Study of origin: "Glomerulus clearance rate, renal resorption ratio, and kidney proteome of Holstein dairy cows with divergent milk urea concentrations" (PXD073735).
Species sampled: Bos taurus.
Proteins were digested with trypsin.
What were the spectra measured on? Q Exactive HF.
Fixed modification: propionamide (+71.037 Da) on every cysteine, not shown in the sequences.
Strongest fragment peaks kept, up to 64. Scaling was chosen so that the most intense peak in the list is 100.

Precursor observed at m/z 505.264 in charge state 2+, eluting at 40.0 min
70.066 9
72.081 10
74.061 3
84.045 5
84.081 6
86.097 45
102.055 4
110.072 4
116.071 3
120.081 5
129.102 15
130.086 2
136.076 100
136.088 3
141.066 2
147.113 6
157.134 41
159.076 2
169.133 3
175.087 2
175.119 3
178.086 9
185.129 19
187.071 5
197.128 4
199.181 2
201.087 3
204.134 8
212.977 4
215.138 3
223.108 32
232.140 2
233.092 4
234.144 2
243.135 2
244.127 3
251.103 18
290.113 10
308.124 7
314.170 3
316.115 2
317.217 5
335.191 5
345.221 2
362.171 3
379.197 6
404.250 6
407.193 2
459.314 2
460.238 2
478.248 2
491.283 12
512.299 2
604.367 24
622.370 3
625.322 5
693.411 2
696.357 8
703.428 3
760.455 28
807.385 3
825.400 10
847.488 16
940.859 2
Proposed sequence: ALEAFE[+14.0157]TSK 0.75
Identified fragments: immonium T = 74.061, immonium E-H2O = 84.045, immonium K-NH3 = 84.081, immonium L/I = 86.097, immonium E = 102.055, immonium F = 120.081, y1-H2O = 129.102, y1-NH3 = 130.086, y1 = 147.113, a2 = 157.134, b2 = 185.129, y2 = 234.144, b3 = 314.170, y3 = 335.191, internal AFE[+14.0157] = 362.171, y4-H2O = 460.238, y4 = 478.248, y5 = 625.322, y6 = 696.357, y7-H2O = 807.385, y7 = 825.400